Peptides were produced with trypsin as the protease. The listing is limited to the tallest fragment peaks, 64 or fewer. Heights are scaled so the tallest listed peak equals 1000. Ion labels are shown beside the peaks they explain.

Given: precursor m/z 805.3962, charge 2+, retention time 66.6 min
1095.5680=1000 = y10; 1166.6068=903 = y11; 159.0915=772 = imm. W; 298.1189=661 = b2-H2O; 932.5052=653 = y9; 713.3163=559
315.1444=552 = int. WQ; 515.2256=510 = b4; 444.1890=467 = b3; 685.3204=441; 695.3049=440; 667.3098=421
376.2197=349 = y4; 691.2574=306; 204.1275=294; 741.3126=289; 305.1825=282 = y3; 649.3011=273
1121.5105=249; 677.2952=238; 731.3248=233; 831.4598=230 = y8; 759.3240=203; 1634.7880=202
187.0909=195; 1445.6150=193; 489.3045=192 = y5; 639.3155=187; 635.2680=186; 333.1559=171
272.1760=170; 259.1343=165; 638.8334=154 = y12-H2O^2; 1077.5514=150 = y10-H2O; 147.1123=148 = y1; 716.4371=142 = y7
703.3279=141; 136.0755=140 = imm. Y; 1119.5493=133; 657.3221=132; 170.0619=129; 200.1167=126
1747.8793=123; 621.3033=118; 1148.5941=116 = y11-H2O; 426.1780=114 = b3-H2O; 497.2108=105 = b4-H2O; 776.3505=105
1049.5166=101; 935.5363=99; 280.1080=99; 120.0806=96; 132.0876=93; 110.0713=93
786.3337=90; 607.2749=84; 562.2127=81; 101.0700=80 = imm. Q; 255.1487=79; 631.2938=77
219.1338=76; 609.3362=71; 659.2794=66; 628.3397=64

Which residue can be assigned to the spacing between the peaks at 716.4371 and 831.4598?
A gap of 115.0227 fits aspartate (D), residue mass 115.0269.

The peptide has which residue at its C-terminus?
Lysine, written K.

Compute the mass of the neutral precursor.
1608.778 Da = 2 × (m/z − 1.00728).

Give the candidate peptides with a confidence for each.
[Acetyl]-SWQAYTDNLLATGK (0.99)

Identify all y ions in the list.
y1, y3, y4, y5, y7, y8, y9, y10 and y11.

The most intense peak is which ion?
The identity of the m/z 1095.5680 peak is y10: the last 10 residues (YTDNLLATGK), charge 1+.

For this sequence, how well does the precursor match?
m/z (calc) = 805.3965; error = -0.3 ppm.